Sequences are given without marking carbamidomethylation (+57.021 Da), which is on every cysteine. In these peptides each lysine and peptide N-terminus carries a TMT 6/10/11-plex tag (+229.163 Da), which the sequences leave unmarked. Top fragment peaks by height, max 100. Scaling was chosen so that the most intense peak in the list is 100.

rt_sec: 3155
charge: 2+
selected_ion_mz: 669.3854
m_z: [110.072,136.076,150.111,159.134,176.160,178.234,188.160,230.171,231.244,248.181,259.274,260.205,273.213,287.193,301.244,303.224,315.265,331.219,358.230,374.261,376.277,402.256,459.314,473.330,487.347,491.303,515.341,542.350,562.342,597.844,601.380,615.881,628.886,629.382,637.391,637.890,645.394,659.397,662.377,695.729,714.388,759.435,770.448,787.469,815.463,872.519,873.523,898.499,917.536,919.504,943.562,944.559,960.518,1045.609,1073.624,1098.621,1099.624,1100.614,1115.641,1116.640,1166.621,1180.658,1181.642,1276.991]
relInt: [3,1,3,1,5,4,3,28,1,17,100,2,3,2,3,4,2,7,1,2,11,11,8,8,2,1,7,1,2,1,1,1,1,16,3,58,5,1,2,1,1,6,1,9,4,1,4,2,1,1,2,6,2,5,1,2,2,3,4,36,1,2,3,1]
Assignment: TALNWM[Oxidation]K
ID confidence: secure
Bonds covered: 6 of 6
Neutral mass: 1336.756 Da
Residues the ladder does not order: none
Peak assignments:
m/z 230.171: whole tag
m/z 303.224: a1
m/z 331.219: b1
m/z 374.261: a2
m/z 376.277: y1
m/z 402.256: b2
m/z 459.314: y2-CH4SO
m/z 487.347: a3
m/z 515.341: b3
m/z 629.382: b4
m/z 637.391: prec-CH4SO^2
m/z 645.394: y3-CH4SO
m/z 759.435: y4-CH4SO
m/z 787.469: a5
m/z 815.463: b5
m/z 872.519: y5-CH4SO
m/z 898.499: b6-CH4SO
m/z 943.562: y6-CH4SO

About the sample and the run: Species of origin: Bacillus subtilis PY79. Experimental condition: strain: PY79; material: mature spores; extract: high pH reversed-phase peptide fraction; fraction: 7. Digestion enzyme: trypsin. The instrument in this experiment was Orbitrap Fusion.